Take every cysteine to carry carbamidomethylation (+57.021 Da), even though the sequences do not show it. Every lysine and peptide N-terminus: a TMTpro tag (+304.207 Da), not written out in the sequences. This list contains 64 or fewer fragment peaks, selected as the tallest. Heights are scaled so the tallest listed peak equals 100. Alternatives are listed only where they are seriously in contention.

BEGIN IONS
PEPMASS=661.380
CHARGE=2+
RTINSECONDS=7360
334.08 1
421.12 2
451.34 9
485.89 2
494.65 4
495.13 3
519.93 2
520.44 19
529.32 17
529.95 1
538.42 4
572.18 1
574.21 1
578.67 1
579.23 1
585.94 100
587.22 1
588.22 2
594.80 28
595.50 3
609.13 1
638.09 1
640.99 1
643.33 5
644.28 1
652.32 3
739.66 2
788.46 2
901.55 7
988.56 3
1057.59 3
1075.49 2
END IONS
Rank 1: LAVEALSSLD - strong
PTMs: only the fixed ones | Molecular formula: C52[13C]7H101N11[15N]2O20 | Calculated mass: 1320.7461 Da | Intensity explained: 9% | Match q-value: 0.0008 | Source protein: Creatine kinase B-type (Ckb, Q04447) | Residues: 157-166 | Taxon: Mus musculus | Measured neutral mass: 1320.745 Da
Fragment ions: y3 = 334.08, y4 = 421.12, precursor-H2O(2+) = 652.32, b5 = 788.46, b6 = 901.55, b7 = 988.56, b8-H2O = 1057.59

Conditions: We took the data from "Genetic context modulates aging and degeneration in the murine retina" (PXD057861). The specimen is from Mus musculus. The digest was prepared with trypsin. The fragmentation method was CID, and the measurements were made on Orbitrap Eclipse. Fragment masses are of low resolution, good to about 0.5 m/z.